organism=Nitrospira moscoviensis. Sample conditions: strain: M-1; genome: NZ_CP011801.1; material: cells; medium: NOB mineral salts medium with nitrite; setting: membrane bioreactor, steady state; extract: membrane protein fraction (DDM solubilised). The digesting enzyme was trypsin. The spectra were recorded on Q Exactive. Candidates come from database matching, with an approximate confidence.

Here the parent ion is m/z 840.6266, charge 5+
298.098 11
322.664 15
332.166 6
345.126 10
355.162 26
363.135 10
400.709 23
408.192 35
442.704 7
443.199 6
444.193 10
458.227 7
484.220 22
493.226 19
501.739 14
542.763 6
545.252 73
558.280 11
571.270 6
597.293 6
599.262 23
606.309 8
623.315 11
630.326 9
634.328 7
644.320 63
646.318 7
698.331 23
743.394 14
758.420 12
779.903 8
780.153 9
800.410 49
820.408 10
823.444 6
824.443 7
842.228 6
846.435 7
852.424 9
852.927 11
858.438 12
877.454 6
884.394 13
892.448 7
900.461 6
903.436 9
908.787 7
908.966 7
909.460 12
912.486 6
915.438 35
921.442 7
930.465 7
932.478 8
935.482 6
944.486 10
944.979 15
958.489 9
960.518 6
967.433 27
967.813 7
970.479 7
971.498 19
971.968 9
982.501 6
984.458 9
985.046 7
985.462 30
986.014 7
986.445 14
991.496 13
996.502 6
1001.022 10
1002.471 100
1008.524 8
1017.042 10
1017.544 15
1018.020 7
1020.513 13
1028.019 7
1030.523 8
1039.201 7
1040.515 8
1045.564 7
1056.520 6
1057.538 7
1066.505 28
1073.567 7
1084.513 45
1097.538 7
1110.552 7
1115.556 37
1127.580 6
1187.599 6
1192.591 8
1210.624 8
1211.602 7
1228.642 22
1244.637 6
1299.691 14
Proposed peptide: M[Oxidation]NTVHVGETVPEQFKLDLKAEQEM[Oxidation]LALLSDGVVHC[Carbamidomethyl]TK
Certainty: 0.99
Backbone bonds with an ion: 18 of 36 | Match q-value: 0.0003 | Neutral mass: 4198.097 Da | Residues the ladder does not order: M1-T3, V4-H5, G7-E8, P11-L18, K19-A20, Q22-A26, C35-K37
What each peak is: 298.098 = int. HC[Carbamidomethyl] | 322.664 = y(5)++ | 332.166 = int. M[Oxidation]LA | 345.126 = b(3)-H2O | 355.162 = int. PEQ | 363.135 = b(3) | 400.709 = y(7)++ | 408.192 = y(3) | 442.704 = b(8)++ | 444.193 = b(4)-H2O | 458.227 = y(8)++ | 484.220 = b(9)-H2O++ | 493.226 = b(9)++ | 501.739 = y(9)++ | 542.763 = b(10)++ | 545.252 = y(4) | 558.280 = y(10)++ | 571.270 = a(5) | 599.262 = b(5) | 606.309 = y(16)+++ | 630.326 = int. PEQFK | 634.328 = b(6)-CH4SO | 644.320 = y(5) | 698.331 = b(6) | 743.394 = y(6) | 800.410 = y(7) | 884.394 = b(8) | 915.438 = y(8) | 921.442 = b(9)-CH4SO | 967.433 = b(9)-H2O | 984.458 = y(9)-H2O | 1002.471 = y(9) | 1020.513 = b(10)-CH4SO | 1028.019 = b(18)++ | 1039.201 = y(27)+++ | 1056.520 = a(10) | 1066.505 = b(10)-H2O | 1084.513 = b(10) | 1097.538 = y(10)-H2O | 1115.556 = y(10) | 1127.580 = b(20)++ | 1210.624 = y(11)-H2O | 1211.602 = y(11)-NH3 | 1228.642 = y(11)